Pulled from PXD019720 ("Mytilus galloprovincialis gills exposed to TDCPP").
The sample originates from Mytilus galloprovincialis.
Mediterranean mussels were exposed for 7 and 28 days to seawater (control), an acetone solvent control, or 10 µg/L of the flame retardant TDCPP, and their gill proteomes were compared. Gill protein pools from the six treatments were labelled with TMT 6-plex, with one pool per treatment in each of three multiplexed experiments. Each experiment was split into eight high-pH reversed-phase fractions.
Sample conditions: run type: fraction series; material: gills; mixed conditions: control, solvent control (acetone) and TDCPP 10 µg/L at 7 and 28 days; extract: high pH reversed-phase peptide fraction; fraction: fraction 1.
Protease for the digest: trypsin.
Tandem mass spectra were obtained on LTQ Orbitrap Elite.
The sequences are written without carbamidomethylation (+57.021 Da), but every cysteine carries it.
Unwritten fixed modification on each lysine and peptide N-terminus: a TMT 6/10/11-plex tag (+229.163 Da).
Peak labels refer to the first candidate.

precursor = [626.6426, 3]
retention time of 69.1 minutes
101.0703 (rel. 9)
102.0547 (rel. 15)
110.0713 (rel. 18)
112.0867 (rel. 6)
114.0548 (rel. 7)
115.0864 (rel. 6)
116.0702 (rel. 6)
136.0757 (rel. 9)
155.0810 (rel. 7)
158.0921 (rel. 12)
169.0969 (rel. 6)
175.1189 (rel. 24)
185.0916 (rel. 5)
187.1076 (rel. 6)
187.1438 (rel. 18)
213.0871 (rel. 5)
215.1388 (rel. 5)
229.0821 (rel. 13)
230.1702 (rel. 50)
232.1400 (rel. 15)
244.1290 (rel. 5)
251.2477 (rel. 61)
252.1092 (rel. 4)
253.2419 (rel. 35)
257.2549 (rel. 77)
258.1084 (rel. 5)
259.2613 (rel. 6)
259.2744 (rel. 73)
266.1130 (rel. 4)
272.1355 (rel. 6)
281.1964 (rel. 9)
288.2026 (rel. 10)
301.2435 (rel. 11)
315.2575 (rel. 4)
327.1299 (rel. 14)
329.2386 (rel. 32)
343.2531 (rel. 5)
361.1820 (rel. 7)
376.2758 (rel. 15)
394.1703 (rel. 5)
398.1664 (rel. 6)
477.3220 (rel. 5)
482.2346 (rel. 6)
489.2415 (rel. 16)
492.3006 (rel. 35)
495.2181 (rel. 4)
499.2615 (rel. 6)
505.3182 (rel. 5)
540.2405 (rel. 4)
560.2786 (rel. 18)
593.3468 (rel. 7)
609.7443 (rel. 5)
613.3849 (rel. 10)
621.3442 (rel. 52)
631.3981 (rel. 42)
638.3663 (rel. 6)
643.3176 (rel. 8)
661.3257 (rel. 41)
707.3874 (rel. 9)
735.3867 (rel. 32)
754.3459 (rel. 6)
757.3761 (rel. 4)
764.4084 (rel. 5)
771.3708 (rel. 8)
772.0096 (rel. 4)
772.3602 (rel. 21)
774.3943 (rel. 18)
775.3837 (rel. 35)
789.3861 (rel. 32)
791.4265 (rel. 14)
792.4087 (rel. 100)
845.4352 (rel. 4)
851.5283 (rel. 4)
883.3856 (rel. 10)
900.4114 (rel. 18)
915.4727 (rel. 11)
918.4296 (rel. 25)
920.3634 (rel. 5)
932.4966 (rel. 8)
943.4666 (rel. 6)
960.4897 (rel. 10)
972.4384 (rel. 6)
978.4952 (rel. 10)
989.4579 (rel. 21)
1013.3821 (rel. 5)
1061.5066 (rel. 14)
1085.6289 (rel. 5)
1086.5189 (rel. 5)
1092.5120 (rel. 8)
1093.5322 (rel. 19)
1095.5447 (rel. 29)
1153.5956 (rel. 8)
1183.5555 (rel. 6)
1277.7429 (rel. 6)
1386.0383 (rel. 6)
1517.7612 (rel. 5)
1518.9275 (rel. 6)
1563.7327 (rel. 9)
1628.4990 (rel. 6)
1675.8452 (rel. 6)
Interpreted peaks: y1 (175.12) | y2 (232.14) | y3 (361.18) | y4 (489.24) | y5 (560.28) | y6 (661.33) | y7 (789.39) | y8 (918.43) | y9 (989.46) | y10 (1086.52) | b1 (329.24) | b2 (492.30) | b3 (621.34) | b4 (735.39) | b5 (792.41) | b7 (960.49) | y1-NH3 (158.09) | y6-H2O (643.32) | y7-H2O (771.37) | y7-NH3 (772.36) | y8-H2O (900.41) | y9-NH3 (972.44) | b5-H2O (774.39) | b5-NH3 (775.38) | b7-NH3 (943.47) | a1 (301.24) | a3 (593.35) | a4 (707.39) | a5 (764.41) | GP internal (155.08) | PA internal (169.10) | EQ internal (258.11) | ENGP internal (398.17) | immonium Q (101.07) | immonium E (102.05) | immonium R-NH3 (112.09) | immonium Y (136.08) | cleaved tag (230.17)
Putative peptide: VYENGPAEQTAQEGR
Est. probability: 99%
Modifications: only the fixed ones; Calculated monoisotopic mass: 1876.9118 Da; Precursor error: -3.1 ppm; Bond coverage: 14 of 14; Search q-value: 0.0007; Organism: Mytilus galloprovincialis; Precursor neutral mass: 1876.906 Da